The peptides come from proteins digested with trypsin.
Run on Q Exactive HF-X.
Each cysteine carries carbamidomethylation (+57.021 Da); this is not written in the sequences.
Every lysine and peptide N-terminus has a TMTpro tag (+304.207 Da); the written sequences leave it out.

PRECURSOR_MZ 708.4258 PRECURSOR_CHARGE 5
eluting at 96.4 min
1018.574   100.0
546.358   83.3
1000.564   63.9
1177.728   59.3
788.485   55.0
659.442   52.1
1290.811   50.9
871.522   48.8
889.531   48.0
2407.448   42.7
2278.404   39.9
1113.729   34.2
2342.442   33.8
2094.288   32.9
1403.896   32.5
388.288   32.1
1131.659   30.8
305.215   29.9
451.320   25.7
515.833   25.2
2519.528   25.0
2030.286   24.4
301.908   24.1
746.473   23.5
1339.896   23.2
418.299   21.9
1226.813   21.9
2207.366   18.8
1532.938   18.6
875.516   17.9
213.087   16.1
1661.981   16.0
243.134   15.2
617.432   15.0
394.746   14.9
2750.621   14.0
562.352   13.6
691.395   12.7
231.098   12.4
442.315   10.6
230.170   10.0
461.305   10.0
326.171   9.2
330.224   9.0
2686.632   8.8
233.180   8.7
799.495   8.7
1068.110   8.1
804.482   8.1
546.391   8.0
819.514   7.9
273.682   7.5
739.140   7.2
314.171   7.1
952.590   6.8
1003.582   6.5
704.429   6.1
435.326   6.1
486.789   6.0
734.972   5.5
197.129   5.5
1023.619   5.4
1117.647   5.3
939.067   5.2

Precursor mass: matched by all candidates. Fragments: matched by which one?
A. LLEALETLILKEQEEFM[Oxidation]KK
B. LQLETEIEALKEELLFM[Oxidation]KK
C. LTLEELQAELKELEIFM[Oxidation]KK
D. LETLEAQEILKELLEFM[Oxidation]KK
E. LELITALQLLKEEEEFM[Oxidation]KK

Choice B, LQLETEIEALKEELLFM[Oxidation]KK.

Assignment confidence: 99%
Peak assignments:
ion	m/z
y1	451.320
y2(2+)	442.315
y3(2+)	515.833
y4	1177.728
y5	1290.811
y6	1403.896
y7	1532.938
y8	1661.981
y9	2094.288
y10	2207.366
y11	2278.404
y12	2407.448
y15	2750.621
b1	418.299
b2	546.358
b3	659.442
b4	788.485
b5	889.531
b6	1018.574
b7	1131.659
b11(2+)	939.067
b12(2+)	1003.582
b13(2+)	1068.110
y4-64	1113.729
y5-64	1226.813
y6-64	1339.896
y9-64	2030.286
y15-64	2686.632
b5-18	871.522
b6-18	1000.564
internal ET-18	213.087
internal ET	231.098
internal LE	243.134
internal IEA	314.171
internal LK	546.391
internal KE	562.352
internal ALK	617.432
internal KEE	691.395
internal EALK	746.473
internal LKEE	804.482
tag ion	305.215